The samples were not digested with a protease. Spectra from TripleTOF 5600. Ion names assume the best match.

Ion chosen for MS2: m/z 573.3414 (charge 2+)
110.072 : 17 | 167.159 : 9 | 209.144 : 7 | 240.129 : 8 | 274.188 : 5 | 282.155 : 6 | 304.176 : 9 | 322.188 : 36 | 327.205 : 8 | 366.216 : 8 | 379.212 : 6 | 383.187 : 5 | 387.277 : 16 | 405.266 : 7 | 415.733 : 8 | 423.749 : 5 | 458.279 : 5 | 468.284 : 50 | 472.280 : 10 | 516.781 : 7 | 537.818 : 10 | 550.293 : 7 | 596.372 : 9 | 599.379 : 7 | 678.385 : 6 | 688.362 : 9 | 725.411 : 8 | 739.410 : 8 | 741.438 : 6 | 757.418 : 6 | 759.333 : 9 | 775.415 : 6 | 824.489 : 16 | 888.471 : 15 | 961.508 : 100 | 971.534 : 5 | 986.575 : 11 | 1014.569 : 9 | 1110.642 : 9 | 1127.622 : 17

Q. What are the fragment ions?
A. y_5 (468.284) | y_6 (596.372) | y_7 (725.411) | y_8 (824.489) | y_10++ (537.818) | b_3 (322.188) | b_5 (550.293) | b_6 (678.385) | b_9++ (472.280) | b_10 (1014.569) | b_3-H2O (304.176) | a_10 (986.575) | imm. H (110.072)

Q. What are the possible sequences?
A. ALHVEKPPAAL
Estimated confidence: 0.99

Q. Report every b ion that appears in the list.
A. b3, b5, b6, b9 and b10.